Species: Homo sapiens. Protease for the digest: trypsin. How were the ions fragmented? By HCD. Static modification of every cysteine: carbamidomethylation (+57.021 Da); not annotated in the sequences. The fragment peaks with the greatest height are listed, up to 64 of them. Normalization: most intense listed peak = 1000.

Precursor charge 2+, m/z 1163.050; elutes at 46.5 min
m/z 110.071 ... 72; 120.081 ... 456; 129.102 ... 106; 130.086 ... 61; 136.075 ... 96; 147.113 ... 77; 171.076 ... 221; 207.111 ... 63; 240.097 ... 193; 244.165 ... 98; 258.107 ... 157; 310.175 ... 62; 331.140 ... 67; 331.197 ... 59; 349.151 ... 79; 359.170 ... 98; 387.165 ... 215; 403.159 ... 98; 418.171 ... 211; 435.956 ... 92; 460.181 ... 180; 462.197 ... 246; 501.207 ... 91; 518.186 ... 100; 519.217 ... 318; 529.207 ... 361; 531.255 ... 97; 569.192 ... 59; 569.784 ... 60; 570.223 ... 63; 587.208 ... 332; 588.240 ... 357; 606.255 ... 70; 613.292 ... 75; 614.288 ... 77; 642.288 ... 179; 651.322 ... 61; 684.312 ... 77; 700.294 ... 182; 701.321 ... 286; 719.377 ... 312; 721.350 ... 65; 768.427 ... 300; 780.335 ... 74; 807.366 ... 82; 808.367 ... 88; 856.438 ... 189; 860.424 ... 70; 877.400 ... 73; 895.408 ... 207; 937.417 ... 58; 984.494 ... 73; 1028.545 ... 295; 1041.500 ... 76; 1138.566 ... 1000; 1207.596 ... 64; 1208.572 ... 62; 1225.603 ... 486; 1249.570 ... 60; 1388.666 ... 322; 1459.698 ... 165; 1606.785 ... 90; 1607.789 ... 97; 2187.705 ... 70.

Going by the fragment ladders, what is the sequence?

Precursor m/z 1163.050, charge 2+, neutral mass 2324.085 Da.

y ions: C-terminus first, starting mass water plus a proton (19.018):
y1 147.113: +128.095 = K
y2 244.165: +97.052 = P
y3 331.197: +87.032 = S
y(n) 719.377: +388.180 = a gap (residues unknown)
y(n) 856.438: +137.061 = H
y(n) 984.494: +128.056 = a gap, perhaps Q, or A + G
y(n) 1041.500: +57.006 = G
y(n) 1138.566: +97.066 = P
y(n) 1225.603: +87.037 = S
y(n) 1388.666: +163.063 = Y
y(n) 1459.698: +71.032 = A
y(n) 1606.785: +147.087 = F
The gap from the last y ion to the whole peptide (MH+) is 718.31, which corresponds to a gap (residues unknown)

b series, N-terminal end first, starting from the mass of a proton (1.007):
b1 171.076: +170.069 = Q with the terminal +42.01
b2 258.107: +87.031 = S
b4 462.197: +204.090 = a gap, perhaps F + G
b5 519.217: +57.020 = G
b6 606.255: +87.038 = S

b 606.255 plus y 1606.785 differs from the neutral mass plus two protons by 113.06 = L/I

These singly charged ions give only part of the sequence: [+42.0106]-QS[204.090 Da]GSLFAYSPG[128.056 Da]H[388.180 Da]SPK. Mass does not tell L from I, so L stands for either.

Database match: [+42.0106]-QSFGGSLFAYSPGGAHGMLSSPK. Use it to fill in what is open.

Gap 204.090 -> FG (204.090)
Gap 128.056 -> GA (128.059)
Gap 388.180 -> GMLS (388.178)
Whole peptide: calculated 2324.090 Da, measured 2324.085.

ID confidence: 0.99
Identified fragments: imm H at 110.071; imm F at 120.081; y_1-H2O at 129.102; y_1-NH3 at 130.086; imm Y at 136.075; y_1 at 147.113; b_1 at 171.076; b_2-H2O at 240.097; y_2 at 244.165; b_2 at 258.107; y_3 at 331.197; int(SFGG) at 349.151; b_3-H2O at 387.165; b_4 at 462.197; b_5-H2O at 501.207; b_5 at 519.217; y_12++ at 569.784; b_6-H2O at 588.240; b_6 at 606.255; y_13++ at 613.292; b_7-H2O at 701.321; y_7 at 719.377; y_15-H2O++ at 721.350; y_8 at 856.438; y_17++ at 860.424; y_10 at 984.494; y_11 at 1041.500; y_12 at 1138.566; y_13-H2O at 1207.596; y_13-NH3 at 1208.572; y_13 at 1225.603; y_14 at 1388.666; y_15 at 1459.698; y_16 at 1606.785; y_16 isotope at 1607.789